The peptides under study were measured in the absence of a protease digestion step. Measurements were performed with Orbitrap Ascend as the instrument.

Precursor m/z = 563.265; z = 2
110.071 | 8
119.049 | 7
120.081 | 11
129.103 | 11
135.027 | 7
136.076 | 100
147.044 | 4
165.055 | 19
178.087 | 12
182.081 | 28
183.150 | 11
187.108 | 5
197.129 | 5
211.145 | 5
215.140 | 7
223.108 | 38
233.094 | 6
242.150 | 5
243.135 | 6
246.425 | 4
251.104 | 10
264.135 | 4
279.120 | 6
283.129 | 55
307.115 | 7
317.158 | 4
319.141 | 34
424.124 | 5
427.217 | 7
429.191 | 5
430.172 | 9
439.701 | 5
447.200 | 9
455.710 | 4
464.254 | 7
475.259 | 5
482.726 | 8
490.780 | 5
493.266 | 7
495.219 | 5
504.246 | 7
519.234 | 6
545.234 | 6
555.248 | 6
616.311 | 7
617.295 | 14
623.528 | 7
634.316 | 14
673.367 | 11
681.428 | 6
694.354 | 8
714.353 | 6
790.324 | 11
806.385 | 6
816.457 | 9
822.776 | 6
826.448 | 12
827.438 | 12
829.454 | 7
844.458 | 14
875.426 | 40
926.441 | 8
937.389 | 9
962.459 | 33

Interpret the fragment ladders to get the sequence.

Precursor: m/z 563.265; charge: 2+; neutral mass: 1124.515 Da.

y-ion series, C-terminus onward, starting at 19.018 (water plus a proton):
y1 182.081: +163.063 = Y
y2 319.141: +137.060 = H
y3 447.200: +128.059 = Q
y5 673.367: +226.167 = a gap consistent with L/I + L/I
y7 875.426: +202.059 = a gap that fits A + M, or C + V, or D + S (order open)
y8 962.459: +87.033 = S
From the end of the y ladder to the whole peptide (MH+): 163.06 = Y

Putting the steps together: YS<gap 202.059><gap 226.167>QHY. This is not a full sequence.

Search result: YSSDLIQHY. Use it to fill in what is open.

SD weighs 202.059, for the gap of 202.059.
LI weighs 226.168, for the gap of 226.167.
Whole peptide: calculated 1124.514 Da, measured 1124.515.

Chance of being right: 99%
Assignments:
- 110.071: immonium H
- 136.076: immonium Y
- 182.081: y_1
- 223.108: a_2
- 233.094: b_2-H2O
- 242.150: IQ internal
- 251.104: b_2
- 319.141: y_2
- 429.191: y_3-H2O
- 430.172: y_3-NH3
- 447.200: y_3
- 673.367: y_5
- 875.426: y_7
- 926.441: b_8-H2O
- 962.459: y_8